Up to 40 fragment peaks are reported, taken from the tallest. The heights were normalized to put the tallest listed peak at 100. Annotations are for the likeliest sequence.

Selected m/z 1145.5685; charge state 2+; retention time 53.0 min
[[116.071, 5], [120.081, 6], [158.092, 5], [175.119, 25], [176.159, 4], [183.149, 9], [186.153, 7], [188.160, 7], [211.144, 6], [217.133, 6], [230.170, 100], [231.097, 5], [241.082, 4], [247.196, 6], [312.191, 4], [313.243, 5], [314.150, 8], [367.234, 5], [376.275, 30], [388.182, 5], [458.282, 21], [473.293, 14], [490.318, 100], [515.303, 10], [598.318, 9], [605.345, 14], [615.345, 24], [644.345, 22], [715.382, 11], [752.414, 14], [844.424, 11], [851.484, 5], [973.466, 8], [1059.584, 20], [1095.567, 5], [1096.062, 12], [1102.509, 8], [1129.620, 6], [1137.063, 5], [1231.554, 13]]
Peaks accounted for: {"y1 +R": 175.119, "y5": 615.345, "y9": 1059.584, "b1 +(tmt)-K(succ)": 458.282, "b2 +G": 515.303, "b3 +E": 644.345, "b4 +A": 715.382, "b5 +E": 844.424, "b6 +E": 973.466, "b7 +E": 1102.509, "b8 +E": 1231.554, "y1-NH3": 158.092, "y3-NH3": 388.182, "y5-NH3": 598.318, "p-NH3++": 1137.063, "PLT internal": 312.191, "imm F": 120.081, "intact tag": 230.170}
Call: (tmt)-K(succ)GEAEEEEPFSLPLTER
Probability: 0.90
Modifications: a TMT 6/10/11-plex tag on the N-terminus and succinylation on K1
Chemical formula: C97[13C]4H157N22[15N]O37
Theoretical neutral mass: 2289.1215 Da
Error: +0.4 ppm
Share of listed intensity explained: 53%
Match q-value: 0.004
From protein: Titin (Ttn, A2ASS6)
Taxon: Mus musculus
Measured neutral mass: 2289.122 Da
Order not fixed by the main ion series: P9-L12, P13-E16

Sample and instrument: Sample origin: Mus musculus. Experimental condition: strain: C57BL/6 background; material: tibialis anterior muscle; health: mixed: healthy and Duchenne muscular dystrophy models; time: 16 weeks of age; multiplexed genotypes: wild type, mdx, mdx52 (3 mice each); fraction: IEF fraction 07. The enzyme used for digestion was trypsin. Mass spectrometer: Q Exactive. Fragmentation method: HCD.